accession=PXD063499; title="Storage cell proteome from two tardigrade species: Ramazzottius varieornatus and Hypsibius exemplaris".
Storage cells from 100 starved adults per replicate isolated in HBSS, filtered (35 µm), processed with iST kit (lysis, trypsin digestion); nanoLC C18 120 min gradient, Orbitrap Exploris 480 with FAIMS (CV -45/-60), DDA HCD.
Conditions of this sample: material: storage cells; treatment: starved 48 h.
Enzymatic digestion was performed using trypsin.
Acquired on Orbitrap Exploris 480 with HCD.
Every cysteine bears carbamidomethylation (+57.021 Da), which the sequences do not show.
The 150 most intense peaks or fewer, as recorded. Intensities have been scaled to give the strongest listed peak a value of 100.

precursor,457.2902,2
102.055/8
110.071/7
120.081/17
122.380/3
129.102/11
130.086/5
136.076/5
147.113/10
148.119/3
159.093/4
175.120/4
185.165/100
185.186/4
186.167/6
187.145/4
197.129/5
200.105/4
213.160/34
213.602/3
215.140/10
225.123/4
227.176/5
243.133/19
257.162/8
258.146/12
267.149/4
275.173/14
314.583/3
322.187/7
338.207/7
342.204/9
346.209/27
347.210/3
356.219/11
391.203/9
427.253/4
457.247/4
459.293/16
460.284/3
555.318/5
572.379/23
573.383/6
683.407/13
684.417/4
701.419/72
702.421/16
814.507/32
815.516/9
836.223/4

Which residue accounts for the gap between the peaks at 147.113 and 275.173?
Spacing 128.060 -> glutamine (Q), residue mass 128.059.

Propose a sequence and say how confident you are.
1. VLELLAQK (confidence 99%)

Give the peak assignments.
102.055 → imm E
129.102 → y1-H2O
130.086 → y1-NH3
147.113 → y1
185.165 → a2
186.167 → a2 13C
200.105 → int(AQ)
213.160 → b2
215.140 → int(LE-CO)
225.123 → int(LE-H2O)
227.176 → int(LL)
243.133 → int(LE)
257.162 → y2-H2O
258.146 → y2-NH3
275.173 → y2
338.207 → int(LEL-H2O)
342.204 → b3
346.209 → y3
347.210 → y3 13C
356.219 → int(LEL)
427.253 → int(ELLA)
459.293 → y4
572.379 → y5
573.383 → y5 13C
683.407 → y6-H2O
684.417 → y6-H2O 13C
701.419 → y6
702.421 → y6 13C
814.507 → y7
815.516 → y7 13C

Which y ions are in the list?
y1, y2, y3, y4, y5, y6 and y7.

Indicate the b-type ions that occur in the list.
b2 and b3.